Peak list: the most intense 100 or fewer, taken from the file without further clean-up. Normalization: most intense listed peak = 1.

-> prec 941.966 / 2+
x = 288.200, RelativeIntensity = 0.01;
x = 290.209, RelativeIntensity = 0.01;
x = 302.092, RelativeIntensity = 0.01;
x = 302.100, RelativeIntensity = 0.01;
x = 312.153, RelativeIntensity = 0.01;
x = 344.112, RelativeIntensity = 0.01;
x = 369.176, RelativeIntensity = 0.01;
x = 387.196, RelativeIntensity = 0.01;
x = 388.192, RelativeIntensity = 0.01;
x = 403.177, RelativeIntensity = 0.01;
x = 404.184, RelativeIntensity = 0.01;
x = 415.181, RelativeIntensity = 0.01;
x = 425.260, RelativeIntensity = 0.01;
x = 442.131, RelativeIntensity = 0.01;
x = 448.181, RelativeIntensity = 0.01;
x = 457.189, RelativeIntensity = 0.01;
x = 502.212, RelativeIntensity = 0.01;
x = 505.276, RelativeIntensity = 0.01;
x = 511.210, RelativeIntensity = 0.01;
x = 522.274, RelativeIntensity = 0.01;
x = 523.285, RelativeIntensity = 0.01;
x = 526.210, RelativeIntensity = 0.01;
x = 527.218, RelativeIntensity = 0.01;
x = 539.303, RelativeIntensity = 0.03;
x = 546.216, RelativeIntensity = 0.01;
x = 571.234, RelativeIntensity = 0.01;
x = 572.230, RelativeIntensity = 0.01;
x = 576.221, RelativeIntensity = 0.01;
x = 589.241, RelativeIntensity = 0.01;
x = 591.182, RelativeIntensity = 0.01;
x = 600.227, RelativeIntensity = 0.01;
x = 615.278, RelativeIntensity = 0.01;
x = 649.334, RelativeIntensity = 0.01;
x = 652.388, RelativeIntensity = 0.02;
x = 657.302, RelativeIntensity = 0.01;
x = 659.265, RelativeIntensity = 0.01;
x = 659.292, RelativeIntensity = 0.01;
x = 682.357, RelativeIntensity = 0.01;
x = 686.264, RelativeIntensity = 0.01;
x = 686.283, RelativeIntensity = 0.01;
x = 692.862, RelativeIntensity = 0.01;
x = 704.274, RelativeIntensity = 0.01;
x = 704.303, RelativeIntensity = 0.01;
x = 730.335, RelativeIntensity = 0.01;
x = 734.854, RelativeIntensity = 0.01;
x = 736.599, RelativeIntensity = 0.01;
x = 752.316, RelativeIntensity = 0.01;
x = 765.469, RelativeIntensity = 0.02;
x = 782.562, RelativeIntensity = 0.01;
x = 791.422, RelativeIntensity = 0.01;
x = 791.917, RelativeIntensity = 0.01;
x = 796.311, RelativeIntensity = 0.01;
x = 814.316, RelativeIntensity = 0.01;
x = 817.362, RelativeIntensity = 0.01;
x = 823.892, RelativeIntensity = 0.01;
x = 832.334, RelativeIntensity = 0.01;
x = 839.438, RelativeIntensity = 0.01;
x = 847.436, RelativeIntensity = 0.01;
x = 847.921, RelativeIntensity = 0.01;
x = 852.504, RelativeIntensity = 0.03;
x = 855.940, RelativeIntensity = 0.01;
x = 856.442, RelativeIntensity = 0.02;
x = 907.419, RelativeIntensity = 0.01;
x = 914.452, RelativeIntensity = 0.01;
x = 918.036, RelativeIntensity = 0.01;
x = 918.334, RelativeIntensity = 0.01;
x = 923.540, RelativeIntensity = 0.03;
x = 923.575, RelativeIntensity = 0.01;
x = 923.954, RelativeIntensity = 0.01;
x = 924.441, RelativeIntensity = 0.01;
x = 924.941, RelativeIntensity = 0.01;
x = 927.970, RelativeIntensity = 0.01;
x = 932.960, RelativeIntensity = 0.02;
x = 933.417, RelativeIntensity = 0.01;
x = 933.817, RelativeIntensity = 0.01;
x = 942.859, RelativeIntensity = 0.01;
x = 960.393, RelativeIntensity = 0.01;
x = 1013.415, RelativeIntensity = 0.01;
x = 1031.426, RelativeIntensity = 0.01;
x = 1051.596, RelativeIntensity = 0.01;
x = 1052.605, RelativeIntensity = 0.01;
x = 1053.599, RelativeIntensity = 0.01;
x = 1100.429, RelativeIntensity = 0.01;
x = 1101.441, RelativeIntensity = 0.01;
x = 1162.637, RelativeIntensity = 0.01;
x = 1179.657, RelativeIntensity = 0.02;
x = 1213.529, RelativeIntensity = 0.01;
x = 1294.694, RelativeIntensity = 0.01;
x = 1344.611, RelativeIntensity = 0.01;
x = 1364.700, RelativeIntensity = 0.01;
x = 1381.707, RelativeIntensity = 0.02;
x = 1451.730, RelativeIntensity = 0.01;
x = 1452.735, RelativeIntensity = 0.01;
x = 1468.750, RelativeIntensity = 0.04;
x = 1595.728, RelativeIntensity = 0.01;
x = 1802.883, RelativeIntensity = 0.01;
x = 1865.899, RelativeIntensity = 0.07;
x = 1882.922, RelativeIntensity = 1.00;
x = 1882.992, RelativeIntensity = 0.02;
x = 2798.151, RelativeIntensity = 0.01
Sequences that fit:
1. GDEISSDQQASLLNHIR: 80%
2. GDELSSDQQASLLNHIR: 20%
Neutral mass: 1881.917 Da
Fragment ions for the leading candidate: 288.200 y2, 425.260 y3, 539.303 y4, 652.388 y5, 765.469 y6, 852.504 y7, 923.540 y8, 1051.596 y9, 1179.657 y10, 1294.694 y11, 1381.707 y12, 1468.750 y13, 791.422 y14^2+, 855.940 y15^2+, 302.100 b3, 415.181 b4, 502.212 b5, 589.241 b6, 704.274 b7, 832.334 b8, 960.393 b9, 1031.426 b10, 1595.728 b15, 522.274 y4-17, 1162.637 y10-17, 1364.700 y12-17, 682.357 y12-18^2+, 1451.730 y13-17, 847.436 y15-17^2+, 571.234 b6-18, 686.264 b7-18, 814.316 b8-18, 1013.415 b10-18, 1101.441 b11-17, 1213.529 b12-18, 932.960 precursor-18^2+, 1882.922 precursor, 791.917 y14^2+ 13C, 1052.605 y9 13C, 1452.735 y13-17 13C

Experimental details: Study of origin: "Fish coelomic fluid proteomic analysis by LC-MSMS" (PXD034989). The sample was digested using trypsin. Source instrument: timsTOF Pro.